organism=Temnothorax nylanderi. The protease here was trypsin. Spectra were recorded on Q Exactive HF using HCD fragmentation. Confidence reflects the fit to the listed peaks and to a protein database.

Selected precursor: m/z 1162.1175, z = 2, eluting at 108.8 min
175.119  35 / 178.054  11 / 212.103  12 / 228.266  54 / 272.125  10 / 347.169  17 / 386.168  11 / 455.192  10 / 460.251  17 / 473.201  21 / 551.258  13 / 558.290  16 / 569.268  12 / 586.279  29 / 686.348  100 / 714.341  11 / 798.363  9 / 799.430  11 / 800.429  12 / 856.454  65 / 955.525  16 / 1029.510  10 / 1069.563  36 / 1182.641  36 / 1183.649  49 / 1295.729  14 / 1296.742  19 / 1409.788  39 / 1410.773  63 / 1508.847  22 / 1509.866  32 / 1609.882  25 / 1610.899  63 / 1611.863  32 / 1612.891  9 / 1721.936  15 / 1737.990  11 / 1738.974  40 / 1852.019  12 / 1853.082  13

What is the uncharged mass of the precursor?
Computed: 2322.220 Da. Method: (m/z − 1.00728) × 2.

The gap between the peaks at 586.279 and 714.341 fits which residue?
For a gap of 128.062, the match is glutamine (Q), with residue mass 128.059.

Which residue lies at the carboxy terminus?
R = arginine.

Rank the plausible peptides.
SPSSNLQTVNILNVGLPELGDR
Est. probability: 99%

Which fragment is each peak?
686.348,y6
856.454,y8
1183.649,y11 M+1
1409.788,y13
1182.641,y11
1069.563,y10
175.119,y1
586.279,b6
1609.882,y15
1508.847,y14
473.201,b5
1296.742,y12 M+1
460.251,y4
347.169,y3
955.525,y9
558.290,a6
1295.729,y12
714.341,b7
386.168,int. PSSN
799.430,y7
272.125,b3
455.192,b5-H2O
798.363,b8-NH3

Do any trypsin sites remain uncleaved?
No missed cleavages.

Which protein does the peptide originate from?
Uncharacterized protein LOC112459757 isoform X1 (LOC112459757, A0A6J1QGM3, Temnothorax curvispinosus), residues 920 to 941.

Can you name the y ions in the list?
y1, y3, y4, y6, y7, y8, y9, y10, y11, y12, y13, y14 and y15.

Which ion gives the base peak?
Assignment for m/z 686.348: y6, i.e. the last 6 residues (PELGDR), charge 1+.